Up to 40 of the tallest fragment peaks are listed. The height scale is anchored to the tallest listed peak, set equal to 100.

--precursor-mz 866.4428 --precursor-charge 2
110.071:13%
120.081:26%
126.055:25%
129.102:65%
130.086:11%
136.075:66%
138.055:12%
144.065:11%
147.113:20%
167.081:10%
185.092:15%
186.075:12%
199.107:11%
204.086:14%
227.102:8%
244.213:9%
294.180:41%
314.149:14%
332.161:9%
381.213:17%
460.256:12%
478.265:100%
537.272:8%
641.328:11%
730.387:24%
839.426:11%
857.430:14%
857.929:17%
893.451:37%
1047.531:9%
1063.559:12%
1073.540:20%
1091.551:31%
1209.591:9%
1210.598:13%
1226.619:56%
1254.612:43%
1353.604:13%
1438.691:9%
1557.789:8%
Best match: RPFISEYPTYPSFK 0.99
Formula: C84H118N18O22
Calculated monoisotopic mass: 1730.8668 Da
Mass error: +2.4 ppm
Bonds covered: 7 of 13
Source protein: Uncharacterized protein LOC103524647 isoform X1 (LOC103524647, A0A1S3DUM4)
Taxon: Diaphorina citri
Measured neutral mass: 1730.871 Da
Order not shown by the fragments: R1-E6, P8-T9
Assigned peaks: 478.265 (y4), 136.075 (imm Y), 129.102 (y1-18), 1226.619 (a10), 1254.612 (b10), 294.180 (y2), 893.451 (b7), 1091.551 (b9), 120.081 (imm F), 730.387 (b6), 1073.540 (b9-18), 147.113 (y1), 381.213 (y3), 857.929 (parent-17^2), 185.092 (int(PS)), 314.149 (int(PSF-18)), 857.430 (parent-18^2), 1063.559 (a9), 460.256 (y4-18), 641.328 (y5), 839.426 (y7), 130.086 (y1-17), 199.107 (int(PT)), 167.081 (int(PS-18)), 332.161 (int(PSF)), 1438.691 (b12), 537.272 (b9-18^2)

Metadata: Origin (species): Diaphorina citri. The samples were not digested with a protease. The spectra were recorded on Orbitrap Fusion Lumos.